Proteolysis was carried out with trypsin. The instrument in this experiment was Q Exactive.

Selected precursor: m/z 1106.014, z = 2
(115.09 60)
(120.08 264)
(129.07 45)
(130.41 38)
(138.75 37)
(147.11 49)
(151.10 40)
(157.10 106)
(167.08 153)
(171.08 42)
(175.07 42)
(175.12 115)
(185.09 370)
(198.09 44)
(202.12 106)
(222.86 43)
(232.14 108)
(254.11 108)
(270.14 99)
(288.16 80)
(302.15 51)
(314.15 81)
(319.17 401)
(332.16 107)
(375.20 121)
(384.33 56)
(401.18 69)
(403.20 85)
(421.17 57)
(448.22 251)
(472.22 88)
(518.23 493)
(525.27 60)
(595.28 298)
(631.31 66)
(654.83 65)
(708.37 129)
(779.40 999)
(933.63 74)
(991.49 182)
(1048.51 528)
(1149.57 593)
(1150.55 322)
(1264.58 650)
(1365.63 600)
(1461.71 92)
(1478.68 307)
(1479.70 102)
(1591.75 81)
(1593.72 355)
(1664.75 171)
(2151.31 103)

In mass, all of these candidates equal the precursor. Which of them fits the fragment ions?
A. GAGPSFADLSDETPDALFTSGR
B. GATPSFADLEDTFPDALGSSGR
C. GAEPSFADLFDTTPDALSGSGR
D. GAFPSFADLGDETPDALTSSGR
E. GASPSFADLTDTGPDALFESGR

E, namely GASPSFADLTDTGPDALFESGR. Per candidate, the matched b and y ions number 4 for A, 4 for B, 4 for C, 4 for D and 15 for E.

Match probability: 99%
Peak labels:
779.40: y7
1264.58: y12
1365.63: y13
1149.57: y11
1048.51: y10
518.23: internal-PSFAD
319.17: y3
185.09: internal-SP
1593.72: y15
595.28: y5
120.08: immonium F
448.22: y4
991.49: y9
1664.75: y16
167.08: internal-SP-H2O
708.37: y6
175.12: y1
232.14: y2
332.16: internal-PSF
157.10: internal-SP-CO
1461.71: y14-NH3
403.20: internal-PSFA
314.15: internal-PSF-H2O
631.31: internal-PSFADL
421.17: internal-SFAD
302.15: y3-NH3
129.07: b2
198.09: b3-H2O